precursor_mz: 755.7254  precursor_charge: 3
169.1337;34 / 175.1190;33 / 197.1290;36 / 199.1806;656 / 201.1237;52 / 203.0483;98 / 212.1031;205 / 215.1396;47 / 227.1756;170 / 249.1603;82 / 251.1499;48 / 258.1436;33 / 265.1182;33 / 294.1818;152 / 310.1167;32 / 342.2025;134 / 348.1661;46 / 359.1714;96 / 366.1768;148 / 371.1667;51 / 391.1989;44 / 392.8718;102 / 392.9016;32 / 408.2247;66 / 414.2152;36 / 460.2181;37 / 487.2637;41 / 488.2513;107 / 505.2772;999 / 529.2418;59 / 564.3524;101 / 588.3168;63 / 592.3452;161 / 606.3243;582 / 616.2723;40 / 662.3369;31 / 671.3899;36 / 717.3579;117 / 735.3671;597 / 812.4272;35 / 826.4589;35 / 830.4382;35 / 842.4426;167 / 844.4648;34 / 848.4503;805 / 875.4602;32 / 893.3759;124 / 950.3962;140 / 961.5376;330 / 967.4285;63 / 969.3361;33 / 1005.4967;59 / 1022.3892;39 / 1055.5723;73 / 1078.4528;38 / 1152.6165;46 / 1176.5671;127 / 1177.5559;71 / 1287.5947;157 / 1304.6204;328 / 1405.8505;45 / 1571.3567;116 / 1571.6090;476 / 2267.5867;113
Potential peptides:
1. LIDIHYSYNGQLLETPNFK (confident)
PTMs: none
Precursor error: +2.9 ppm
Cleavages seen: 13 of 18
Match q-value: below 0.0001
Observed mass: 2264.154 Da
Order not fixed by the main ion series: I4-H5, Y6-S7, N9-G10, F18-K19
Interpreted peaks:
199.18,a2
212.10,int. PN
227.18,b2
251.15,int. IH
294.18,y2
342.20,b3
359.17,int. PNF
366.18,int. DIH
391.20,y3-NH3
408.22,y3
414.22,int. IHY
460.22,int. TPNF
487.26,y4-H2O
488.25,y4-NH3
505.28,y4
529.24,int. DIHY
564.35,a5
588.32,y5-H2O
592.35,b5
606.32,y5
717.36,y6-H2O
735.37,y6
842.44,b7
848.45,y7
961.54,y8
1005.50,b8
1176.57,b10
1287.59,b11-NH3
1304.62,b11

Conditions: Sample origin: Schistosoma mansoni. Sample details: material: esophageal fragment; time: adult, 45 days after mouse infection. Proteins were proteolysed with trypsin.